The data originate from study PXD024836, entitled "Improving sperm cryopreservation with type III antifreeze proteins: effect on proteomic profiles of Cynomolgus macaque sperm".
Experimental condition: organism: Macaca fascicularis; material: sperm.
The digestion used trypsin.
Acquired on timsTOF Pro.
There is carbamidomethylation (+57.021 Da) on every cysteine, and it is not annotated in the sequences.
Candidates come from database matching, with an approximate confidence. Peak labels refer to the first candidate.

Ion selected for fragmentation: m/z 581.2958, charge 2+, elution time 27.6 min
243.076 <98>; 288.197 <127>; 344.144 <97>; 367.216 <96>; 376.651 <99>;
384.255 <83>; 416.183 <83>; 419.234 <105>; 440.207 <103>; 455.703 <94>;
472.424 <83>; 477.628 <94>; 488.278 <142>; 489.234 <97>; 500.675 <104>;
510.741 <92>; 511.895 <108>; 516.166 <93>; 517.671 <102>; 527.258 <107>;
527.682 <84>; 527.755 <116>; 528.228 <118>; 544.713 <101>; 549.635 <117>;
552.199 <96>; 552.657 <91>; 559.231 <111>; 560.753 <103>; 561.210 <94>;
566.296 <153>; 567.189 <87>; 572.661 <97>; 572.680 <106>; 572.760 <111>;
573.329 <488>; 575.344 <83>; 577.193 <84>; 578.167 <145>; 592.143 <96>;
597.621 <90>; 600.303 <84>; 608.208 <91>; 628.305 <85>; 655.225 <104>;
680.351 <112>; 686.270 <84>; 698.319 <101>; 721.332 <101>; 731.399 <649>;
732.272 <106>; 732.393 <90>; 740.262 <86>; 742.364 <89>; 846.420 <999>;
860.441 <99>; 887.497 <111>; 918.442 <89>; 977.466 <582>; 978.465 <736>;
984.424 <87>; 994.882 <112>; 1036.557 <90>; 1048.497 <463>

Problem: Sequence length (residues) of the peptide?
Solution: A total of 11 residues.

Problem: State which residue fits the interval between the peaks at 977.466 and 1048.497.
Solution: The distance between the peaks is 71.031, which fits the residue mass of alanine (A), 71.037.

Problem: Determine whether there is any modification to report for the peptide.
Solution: The answer is no.

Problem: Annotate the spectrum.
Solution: 573.329 = y5, 731.399 = y7, 846.420 = y8, 977.466 = y9, 489.234 = y9++, 1048.497 = y10

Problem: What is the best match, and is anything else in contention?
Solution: IAMDGTEGLVR (prob. 99%)

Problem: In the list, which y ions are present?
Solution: y5, y7, y8, y9 and y10.

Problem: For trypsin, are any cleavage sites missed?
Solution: No, none.

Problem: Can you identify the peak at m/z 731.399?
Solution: The peak at m/z 731.399 is the ion y7, which here means the last 7 residues (GTEGLVR), charge 1+.

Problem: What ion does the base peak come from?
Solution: You are looking at y8 at m/z 846.420, which corresponds to the last 8 residues (DGTEGLVR), charge 1+.